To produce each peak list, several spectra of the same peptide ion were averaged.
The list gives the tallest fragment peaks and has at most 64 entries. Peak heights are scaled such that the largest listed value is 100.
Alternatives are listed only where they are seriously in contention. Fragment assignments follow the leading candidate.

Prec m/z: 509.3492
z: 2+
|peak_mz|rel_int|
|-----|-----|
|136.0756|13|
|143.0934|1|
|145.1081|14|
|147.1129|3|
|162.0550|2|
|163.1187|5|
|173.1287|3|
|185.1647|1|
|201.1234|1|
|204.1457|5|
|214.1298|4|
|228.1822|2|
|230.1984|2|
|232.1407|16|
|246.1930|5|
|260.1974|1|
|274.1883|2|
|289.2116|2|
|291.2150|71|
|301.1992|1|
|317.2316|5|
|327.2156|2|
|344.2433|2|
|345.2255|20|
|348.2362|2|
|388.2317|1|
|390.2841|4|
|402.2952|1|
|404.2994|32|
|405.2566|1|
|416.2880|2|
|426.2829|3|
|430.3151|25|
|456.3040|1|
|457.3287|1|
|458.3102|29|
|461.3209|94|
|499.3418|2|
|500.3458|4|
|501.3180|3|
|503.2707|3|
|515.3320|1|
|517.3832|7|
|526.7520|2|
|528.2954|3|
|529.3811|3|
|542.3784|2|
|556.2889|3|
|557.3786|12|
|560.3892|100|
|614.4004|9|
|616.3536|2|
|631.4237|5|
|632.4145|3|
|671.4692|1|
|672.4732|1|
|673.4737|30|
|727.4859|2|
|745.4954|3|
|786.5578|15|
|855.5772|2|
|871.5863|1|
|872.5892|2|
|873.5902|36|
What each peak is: y1 +K[iTRAQ4plex] = 291.2150, y2 +L = 404.2994, y3 +G = 461.3209, y4 +V = 560.3892, y5 +I = 673.4737, y6 +L = 786.5578, b1 +[iTRAQ4plex]-S = 232.1407, b2 +L = 345.2255, b3 +I = 458.3102, b4 +V = 557.3786, b5 +G = 614.4004, b6 +L = 727.4859, y1-17 = 274.1883, y4-18 = 542.3784, b2-18 = 327.2156, a1 = 204.1457, a2 = 317.2316, a3 = 430.3151, a4 = 529.3811, p-18^2+ = 500.3458, whole tag = 145.1081
Peptide: [iTRAQ4plex]-SLIVGLK[iTRAQ4plex]
P(correct): 0.99
Formula: C42[13C]6H88N10[15N]2O11; Calculated monoisotopic mass: 1016.6838 Da; Bonds covered: 6 of 6; Residues the ladder does not order: none

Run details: This sample is of Plasmodium falciparum origin. Fragmented using HCD.